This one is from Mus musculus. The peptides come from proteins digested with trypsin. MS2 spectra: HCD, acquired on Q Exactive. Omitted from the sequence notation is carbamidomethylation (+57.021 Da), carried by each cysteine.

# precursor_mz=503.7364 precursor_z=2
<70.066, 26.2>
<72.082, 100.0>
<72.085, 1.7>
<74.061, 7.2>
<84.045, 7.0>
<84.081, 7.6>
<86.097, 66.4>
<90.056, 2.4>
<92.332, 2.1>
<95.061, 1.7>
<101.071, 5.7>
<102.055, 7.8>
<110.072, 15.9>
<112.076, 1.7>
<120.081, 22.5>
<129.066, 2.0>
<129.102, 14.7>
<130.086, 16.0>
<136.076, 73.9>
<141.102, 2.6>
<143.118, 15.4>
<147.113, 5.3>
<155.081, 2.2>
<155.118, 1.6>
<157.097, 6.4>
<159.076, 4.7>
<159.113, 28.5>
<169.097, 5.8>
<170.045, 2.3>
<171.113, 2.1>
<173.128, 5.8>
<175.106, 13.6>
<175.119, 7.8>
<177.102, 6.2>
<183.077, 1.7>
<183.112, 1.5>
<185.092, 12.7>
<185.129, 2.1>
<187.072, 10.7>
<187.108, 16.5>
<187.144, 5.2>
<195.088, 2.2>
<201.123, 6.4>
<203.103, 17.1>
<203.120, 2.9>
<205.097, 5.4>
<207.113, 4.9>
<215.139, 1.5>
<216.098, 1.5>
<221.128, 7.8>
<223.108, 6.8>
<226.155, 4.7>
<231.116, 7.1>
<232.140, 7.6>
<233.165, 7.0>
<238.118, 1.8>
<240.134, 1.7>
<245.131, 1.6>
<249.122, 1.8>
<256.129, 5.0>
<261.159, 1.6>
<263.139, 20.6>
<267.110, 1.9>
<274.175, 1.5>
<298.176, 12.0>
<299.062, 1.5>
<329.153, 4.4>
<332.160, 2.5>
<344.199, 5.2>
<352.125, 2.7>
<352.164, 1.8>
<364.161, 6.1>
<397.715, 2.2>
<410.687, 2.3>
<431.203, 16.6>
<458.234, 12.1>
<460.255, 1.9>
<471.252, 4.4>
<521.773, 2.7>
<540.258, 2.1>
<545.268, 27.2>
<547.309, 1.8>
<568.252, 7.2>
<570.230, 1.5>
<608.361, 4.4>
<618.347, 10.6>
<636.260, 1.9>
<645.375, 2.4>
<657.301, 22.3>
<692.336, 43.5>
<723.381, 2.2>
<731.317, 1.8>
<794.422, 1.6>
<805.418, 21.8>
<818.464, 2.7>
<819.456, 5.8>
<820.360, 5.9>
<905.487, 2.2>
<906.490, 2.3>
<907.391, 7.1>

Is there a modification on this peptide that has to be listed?
No modification to report.

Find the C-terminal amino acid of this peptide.
Alanine (A).

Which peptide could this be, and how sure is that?
VSYPEHGFA
Assignment confidence: highly likely, 95%

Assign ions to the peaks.
90.056 = y1; 431.203 = y4; 657.301 = y6; 329.153 = y6^2; 820.360 = y7; 410.687 = y7^2; 907.391 = y8; 187.108 = b2; 169.097 = b2-H2O; 332.160 = b3-H2O; 159.113 = a2; 364.161 = PEH internal; 568.252 = PEHGF internal; 70.066 = Imm-P; 72.082 = Imm-V; 84.045 = Imm-E-H2O; 102.055 = Imm-E; 110.072 = Imm-H; 120.081 = Imm-F; 136.076 = Imm-Y
Another precursor seems to contribute: VSSIASELAK (2+), giving 147.113 = y1; 547.309 = y5; 618.347 = y6; 818.464 = y8; 905.487 = y9